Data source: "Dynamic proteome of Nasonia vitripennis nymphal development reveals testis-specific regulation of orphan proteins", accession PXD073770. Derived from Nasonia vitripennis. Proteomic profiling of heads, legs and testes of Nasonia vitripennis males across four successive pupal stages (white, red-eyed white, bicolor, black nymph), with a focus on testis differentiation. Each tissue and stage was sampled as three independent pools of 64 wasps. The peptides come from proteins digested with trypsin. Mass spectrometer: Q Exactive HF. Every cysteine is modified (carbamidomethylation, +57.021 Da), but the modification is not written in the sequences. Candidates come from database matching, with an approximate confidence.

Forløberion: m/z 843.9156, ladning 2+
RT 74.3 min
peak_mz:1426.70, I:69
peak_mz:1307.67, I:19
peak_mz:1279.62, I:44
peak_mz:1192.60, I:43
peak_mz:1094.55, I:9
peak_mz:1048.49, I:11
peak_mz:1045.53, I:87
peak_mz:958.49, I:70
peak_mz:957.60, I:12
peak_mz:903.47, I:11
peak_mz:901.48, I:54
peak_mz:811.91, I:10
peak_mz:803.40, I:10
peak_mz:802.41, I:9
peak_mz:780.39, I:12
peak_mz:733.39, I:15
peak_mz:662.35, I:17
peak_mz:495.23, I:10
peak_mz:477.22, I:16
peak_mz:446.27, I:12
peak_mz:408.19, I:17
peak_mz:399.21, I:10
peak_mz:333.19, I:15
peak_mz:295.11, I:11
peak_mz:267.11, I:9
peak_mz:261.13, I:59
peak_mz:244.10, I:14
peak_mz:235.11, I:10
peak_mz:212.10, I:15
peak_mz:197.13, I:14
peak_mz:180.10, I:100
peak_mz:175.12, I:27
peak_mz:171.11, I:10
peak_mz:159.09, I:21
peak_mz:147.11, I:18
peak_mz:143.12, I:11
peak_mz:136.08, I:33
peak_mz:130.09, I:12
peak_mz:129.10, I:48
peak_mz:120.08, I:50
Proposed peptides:
1. IM[Oxidation]FSFSGPAASELSAR (99%)
Formula: C74H115N19O24S
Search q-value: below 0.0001
Source protein: Isoleucine--tRNA ligase, cytoplasmic (100119155, A0A7M7GD49)
Residues whose order the peaks leave open: I1-M2, P8-A9, S11-E12, S14-A15
Identified fragments: 175.12 -> y1+, 333.19 -> y3+, 446.27 -> y4+, 662.35 -> y6+, 733.39 -> y7+, 901.48 -> y9+, 958.49 -> y10+, 1045.53 -> y11+, 1192.60 -> y12+, 1279.62 -> y13+, 1426.70 -> y14+, 261.13 -> b2+, 408.19 -> b3+, 495.23 -> b4+, 197.13 -> b2-CH4SO+, 477.22 -> b4-H2O+, 811.91 -> prec-CH4SO++, 235.11 -> int(FS), 267.11 -> int(M[Oxidation]F-CO), 295.11 -> int(M[Oxidation]F), 120.08 -> imm(F)